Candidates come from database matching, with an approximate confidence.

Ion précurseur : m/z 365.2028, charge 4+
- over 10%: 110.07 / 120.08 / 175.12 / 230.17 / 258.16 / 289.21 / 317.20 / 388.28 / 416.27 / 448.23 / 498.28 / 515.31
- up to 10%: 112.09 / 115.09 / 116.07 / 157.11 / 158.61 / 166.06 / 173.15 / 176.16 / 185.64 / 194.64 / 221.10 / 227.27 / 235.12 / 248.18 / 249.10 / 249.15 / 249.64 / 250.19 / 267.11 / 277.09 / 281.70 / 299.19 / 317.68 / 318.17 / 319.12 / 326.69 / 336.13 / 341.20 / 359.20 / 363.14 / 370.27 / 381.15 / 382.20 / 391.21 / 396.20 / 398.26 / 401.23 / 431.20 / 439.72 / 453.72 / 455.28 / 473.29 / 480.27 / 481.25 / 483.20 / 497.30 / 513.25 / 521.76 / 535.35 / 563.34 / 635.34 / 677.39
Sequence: (tmt)-SVFNEHPSRR (prob. 99%)
Modified residues: a TMT 6/10/11-plex tag on the N-terminus
Molecular formula: C60[13C]4H101N20[15N]O18
Share of listed intensity explained: 83%
Backbone bonds with an ion: 7 of 9
Taxon: Homo sapiens
Order taken from the database: P7-R9
Peaks accounted for: {"175.12": "y1+", "515.31": "y4+", "258.16": "y4++", "326.69": "y5++", "391.21": "y6++", "448.23": "y7++", "521.76": "y8++", "317.20": "b1+", "416.27": "b2+", "563.34": "b3+", "677.39": "b4+", "157.11": "y1-H2O+", "401.23": "y3-NH3+", "497.30": "y4-H2O+", "498.28": "y4-NH3+", "249.15": "y4-H2O++", "249.64": "y4-NH3++", "635.34": "y5-NH3+", "317.68": "y5-H2O++", "318.17": "y5-NH3++", "382.20": "y6-H2O++", "439.72": "y7-NH3++", "513.25": "y8-NH3++", "398.26": "b2-H2O+", "289.21": "a1+", "388.28": "a2+", "535.35": "a3+", "235.12": "int. HP", "249.10": "int. EH-H2O", "267.11": "int. EH", "341.20": "int. PSR", "363.14": "int. NEH-H2O", "381.15": "int. NEH", "110.07": "immonium H", "112.09": "immonium R-NH3", "120.08": "immonium F", "230.17": "cleaved tag"}

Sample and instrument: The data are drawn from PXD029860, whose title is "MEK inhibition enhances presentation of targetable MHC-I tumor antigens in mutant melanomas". Taxonomy: Homo sapiens. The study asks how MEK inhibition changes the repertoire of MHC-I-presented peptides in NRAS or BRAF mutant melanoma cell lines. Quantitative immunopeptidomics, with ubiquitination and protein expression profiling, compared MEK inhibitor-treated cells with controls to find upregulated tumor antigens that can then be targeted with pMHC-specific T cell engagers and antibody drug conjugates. Recorded for this sample: strain: SK-MEL-28; material: melanoma cells. Digest: trypsin. Acquired on Orbitrap Exploris 480 with HCD.